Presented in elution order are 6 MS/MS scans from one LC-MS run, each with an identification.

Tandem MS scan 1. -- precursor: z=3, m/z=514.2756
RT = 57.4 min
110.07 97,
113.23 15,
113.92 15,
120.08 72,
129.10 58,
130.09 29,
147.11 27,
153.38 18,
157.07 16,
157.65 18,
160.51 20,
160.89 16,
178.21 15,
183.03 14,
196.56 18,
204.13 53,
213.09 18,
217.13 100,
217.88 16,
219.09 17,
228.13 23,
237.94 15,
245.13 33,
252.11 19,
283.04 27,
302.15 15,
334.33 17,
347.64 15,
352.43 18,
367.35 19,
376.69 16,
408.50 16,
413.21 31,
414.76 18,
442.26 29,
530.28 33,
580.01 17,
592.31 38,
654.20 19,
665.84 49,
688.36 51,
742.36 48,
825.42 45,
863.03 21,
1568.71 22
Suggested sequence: IPFTGSIHGGLQEGK (highly likely)
Bonds covered: 6 of 14; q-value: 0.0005; Observed mass: 1539.805 Da
Assignments: 110.07 (Imm-H); 120.08 (Imm-F); 129.10 (y1-H2O); 204.13 (y2); 688.36 (y7); 665.84 (y13^2); 825.42 (y8); 592.31 (y12^2); 413.21 (y8^2); 130.09 (y1-NH3); 147.11 (y1); 228.13 (int(GGL)); 252.11 (int(HGG))

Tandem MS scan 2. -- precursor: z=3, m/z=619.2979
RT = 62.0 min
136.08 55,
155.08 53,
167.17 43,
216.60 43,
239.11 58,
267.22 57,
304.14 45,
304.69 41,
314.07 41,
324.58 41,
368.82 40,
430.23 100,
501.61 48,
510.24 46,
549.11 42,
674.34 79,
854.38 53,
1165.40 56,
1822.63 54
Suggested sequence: THWHVTEQYMIGPEK (highly likely)
Bonds covered: 4 of 14; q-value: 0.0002; Observed mass: 1854.872 Da
Assignments: 430.23 (y4); 674.34 (y6); 239.11 (b2); 136.08 (Imm-Y); 510.24 (b8^2)

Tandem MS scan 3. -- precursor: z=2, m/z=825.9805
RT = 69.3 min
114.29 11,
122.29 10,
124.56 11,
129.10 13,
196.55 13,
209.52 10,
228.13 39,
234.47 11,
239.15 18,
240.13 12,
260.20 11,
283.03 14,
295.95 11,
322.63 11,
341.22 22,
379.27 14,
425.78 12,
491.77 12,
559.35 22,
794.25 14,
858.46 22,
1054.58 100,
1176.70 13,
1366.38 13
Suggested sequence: LNLQKPVPSDIAISR (highly likely)
Bonds covered: 5 of 14; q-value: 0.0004; Observed mass: 1649.946 Da
Assignments: 1054.58 (y10); 228.13 (b2); 858.46 (y8); 341.22 (b3); 559.35 (y5)

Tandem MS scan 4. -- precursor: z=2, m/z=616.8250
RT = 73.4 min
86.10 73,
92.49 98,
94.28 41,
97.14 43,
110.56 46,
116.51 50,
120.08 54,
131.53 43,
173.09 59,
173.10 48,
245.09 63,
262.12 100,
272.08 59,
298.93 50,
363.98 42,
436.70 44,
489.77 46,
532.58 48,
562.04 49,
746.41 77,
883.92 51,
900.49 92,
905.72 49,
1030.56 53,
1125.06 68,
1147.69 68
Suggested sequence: NFAPGPGFGIQK (highly likely)
Bonds covered: 3 of 11; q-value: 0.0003; Observed mass: 1231.635 Da
Assignments: 262.12 (b2); 900.49 (y9); 746.41 (y7); 86.10 (Imm-L/I); 245.09 (b2-NH3); 120.08 (Imm-F)

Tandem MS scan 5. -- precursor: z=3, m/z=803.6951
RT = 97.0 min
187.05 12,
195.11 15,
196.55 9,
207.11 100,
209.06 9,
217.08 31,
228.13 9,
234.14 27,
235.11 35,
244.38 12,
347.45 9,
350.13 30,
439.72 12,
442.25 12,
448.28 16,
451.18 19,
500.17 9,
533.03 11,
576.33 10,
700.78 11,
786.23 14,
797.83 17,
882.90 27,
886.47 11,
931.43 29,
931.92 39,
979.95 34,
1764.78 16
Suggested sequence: SFDTPPPPMDEGHDFYQTISK (highly likely)
Bonds covered: 9 of 20; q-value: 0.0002; Observed mass: 2408.063 Da
Assignments: 207.11 (a2); 931.92 (y16^2 13C); 235.11 (b2); 979.95 (y17^2); 217.08 (int(DT)); 350.13 (b3); 931.43 (y16^2); 882.90 (y15^2); 234.14 (y2); 451.18 (b4); 448.28 (y4); 1764.78 (y15); 195.11 (int(PP)); 886.47 (y7); 576.33 (y5)

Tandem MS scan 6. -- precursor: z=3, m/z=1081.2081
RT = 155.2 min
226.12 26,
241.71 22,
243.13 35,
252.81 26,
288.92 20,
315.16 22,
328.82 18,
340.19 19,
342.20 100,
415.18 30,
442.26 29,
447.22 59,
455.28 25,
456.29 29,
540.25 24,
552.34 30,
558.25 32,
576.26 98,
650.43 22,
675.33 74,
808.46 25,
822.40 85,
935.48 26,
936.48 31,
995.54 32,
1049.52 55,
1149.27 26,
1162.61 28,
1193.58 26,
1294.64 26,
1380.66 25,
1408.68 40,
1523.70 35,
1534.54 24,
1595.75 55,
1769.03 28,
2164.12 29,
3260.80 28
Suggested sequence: VLELPIENSPQWQLADDMLNLFVENEGK (highly likely)
Bonds covered: 13 of 27; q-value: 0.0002; Observed mass: 3240.602 Da
Assignments: 342.20 (b3); 576.26 (y5); 822.40 (y7); 675.33 (y6); 447.22 (y4); 1049.52 (y9); 1408.68 (y12); 243.13 (int(LE)); 1523.70 (y13); 558.25 (y5-H2O); 995.54 (b9); 936.48 (y8 13C); 415.18 (int(LADD)); 552.34 (b5); 1162.61 (y10); 935.48 (y8); 226.12 (int(PQ)); 455.28 (b4); 540.25 (int(PQWQ)); 315.16 (y3-H2O); 340.19 (int(ELP))

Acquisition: The sample derives from Sparus aurata. The sample was digested using trypsin. The data come from Q Exactive.